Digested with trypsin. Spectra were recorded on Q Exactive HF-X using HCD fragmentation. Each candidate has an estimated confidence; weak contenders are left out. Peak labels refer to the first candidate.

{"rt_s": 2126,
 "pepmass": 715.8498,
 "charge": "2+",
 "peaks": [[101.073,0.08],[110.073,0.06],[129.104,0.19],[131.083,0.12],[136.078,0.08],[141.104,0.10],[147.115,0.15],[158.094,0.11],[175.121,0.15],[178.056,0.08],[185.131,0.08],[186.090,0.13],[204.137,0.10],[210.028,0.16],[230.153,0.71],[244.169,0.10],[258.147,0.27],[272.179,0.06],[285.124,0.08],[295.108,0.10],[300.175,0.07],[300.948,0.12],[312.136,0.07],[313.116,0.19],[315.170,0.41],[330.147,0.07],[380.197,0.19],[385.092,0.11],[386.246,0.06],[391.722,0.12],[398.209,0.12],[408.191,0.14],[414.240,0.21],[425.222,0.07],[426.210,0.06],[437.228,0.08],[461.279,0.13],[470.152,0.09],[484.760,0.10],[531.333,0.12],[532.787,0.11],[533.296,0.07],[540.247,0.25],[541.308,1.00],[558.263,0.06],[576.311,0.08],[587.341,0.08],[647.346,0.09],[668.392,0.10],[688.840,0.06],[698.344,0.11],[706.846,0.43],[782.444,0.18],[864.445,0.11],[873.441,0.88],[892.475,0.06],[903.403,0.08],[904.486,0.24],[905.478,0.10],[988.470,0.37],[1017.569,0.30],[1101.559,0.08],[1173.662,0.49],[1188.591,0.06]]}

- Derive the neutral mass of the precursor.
  Neutral mass: 1429.685 Da; formula: (m/z − 1.00728) × 2.

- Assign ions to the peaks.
  147.115: y1, 461.279: y4, 576.311: y5, 647.346: y6, 873.441: y8, 437.228: y8^2, 988.470: y9, 1101.559: y10, 1188.591: y11, 186.090: b2, 330.147: b4, 558.263: b6, 129.104: y1-H2O, 312.136: b4-H2O, 313.116: b4-NH3, 425.222: b5-H2O, 426.210: b5-NH3, 540.247: b6-H2O, 101.073: a1, 158.094: a2, 706.846: precursor-H2O^2, 258.147: int. GSI, 315.170: int. SNL

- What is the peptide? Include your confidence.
  QGGSIDPEAN[Deamidated]SNLK
Posterior probability: 0.98
Alternatives: none found

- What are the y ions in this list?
  y1, y4, y5, y6, y8, y9, y10 and y11.

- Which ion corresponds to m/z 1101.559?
  At m/z 1101.559 the ion is y10, which denotes the last 10 residues (IDPEANSNLK), charge 1+.